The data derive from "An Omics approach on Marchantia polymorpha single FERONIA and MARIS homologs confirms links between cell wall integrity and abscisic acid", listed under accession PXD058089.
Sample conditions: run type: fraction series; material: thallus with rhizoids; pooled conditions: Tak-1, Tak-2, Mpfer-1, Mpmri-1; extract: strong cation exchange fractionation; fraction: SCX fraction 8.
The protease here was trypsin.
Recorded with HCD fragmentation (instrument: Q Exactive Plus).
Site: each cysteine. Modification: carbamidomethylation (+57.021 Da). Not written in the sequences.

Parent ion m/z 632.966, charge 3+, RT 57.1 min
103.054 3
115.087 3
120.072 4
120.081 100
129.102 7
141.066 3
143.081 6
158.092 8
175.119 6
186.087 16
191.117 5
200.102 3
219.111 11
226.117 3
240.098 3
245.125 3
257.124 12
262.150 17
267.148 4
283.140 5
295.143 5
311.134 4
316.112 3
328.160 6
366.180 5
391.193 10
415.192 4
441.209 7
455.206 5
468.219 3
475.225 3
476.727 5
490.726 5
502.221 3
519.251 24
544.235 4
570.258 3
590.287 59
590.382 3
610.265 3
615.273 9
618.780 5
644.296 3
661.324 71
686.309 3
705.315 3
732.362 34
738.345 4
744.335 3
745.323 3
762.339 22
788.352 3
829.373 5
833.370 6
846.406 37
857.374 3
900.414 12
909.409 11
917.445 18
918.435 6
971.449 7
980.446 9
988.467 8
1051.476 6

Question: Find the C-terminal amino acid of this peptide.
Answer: R (arginine).

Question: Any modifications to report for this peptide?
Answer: Negative.

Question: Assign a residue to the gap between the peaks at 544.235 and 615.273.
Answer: The step is 71.038; alanine (A) has residue mass 71.037 and matches it.

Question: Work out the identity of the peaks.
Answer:
y1+: 175.12
y2+: 262.15
y3+: 391.19
y4+: 519.25
y5+: 590.29
y6+: 661.32
y7+: 732.36
y8+: 846.41
y9+: 917.45
b4+: 415.19
b5+: 544.24
b6+: 615.27
b7+: 762.34
b8+: 909.41
b8++: 455.21
b9+: 980.45
b9++: 490.73
b10+: 1051.48
b12++: 618.78
y1-NH3+: 158.09
y2-NH3+: 245.13
y4-NH3+: 502.22
y6-NH3+: 644.30
y8-NH3+: 829.37
y9-NH3+: 900.41
y10-NH3+: 971.45
b3-NH3+: 283.14
b7-H2O+: 744.34
b12-NH3++: 610.27
int(AA-CO): 115.09
int(AA): 143.08
int(AN): 186.09
int(AF-CO): 191.12
int(AQ): 200.10
int(AF): 219.11
int(AAN): 257.12
int(FF-CO): 267.15
int(FF): 295.14
int(DEA): 316.11
int(AANA): 328.16
int(AFF): 366.18
imm(F): 120.08

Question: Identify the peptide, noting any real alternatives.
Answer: GNKDEAFFAANAAAQESR
Confidence: very strong, 99%

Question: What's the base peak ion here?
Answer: The identity of the m/z 120.081 peak is imm(F): the immonium ion of phenylalanine.

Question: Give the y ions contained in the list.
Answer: y1, y2, y3, y4, y5, y6, y7, y8 and y9.